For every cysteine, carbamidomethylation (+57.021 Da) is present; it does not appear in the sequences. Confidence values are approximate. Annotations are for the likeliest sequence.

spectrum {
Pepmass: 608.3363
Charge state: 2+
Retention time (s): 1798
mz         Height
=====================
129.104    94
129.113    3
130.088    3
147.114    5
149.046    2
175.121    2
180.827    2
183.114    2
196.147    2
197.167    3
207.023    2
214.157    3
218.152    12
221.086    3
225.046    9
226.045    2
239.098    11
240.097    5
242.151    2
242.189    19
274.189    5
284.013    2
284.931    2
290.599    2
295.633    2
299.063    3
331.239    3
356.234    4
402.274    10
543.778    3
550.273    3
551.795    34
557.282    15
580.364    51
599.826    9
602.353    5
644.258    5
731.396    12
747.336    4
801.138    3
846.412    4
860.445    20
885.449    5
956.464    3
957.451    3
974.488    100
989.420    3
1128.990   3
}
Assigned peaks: 129.104 is y1-18, 130.088 is y1-17, 147.114 is y1, 218.152 is y2, 242.189 is b2, 331.239 is y3, 356.234 is b3, 402.274 is y4, 551.795 is y10^2+, 599.826 is prec-17^2+, 602.353 is y6, 731.396 is y7, 860.445 is y8, 885.449 is b8, 974.488 is y9
Candidate: IKNEEAEALAK (confident)
Elemental formula: C52H90N14O19
Calculated monoisotopic mass: 1214.6507 Da
Precursor mass error: +6.1 ppm
Bond coverage: 9 of 10
Taxon: Homo sapiens
Order taken from the database: A6-E7

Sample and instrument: Sample from Homo sapiens. Frag. method: HCD.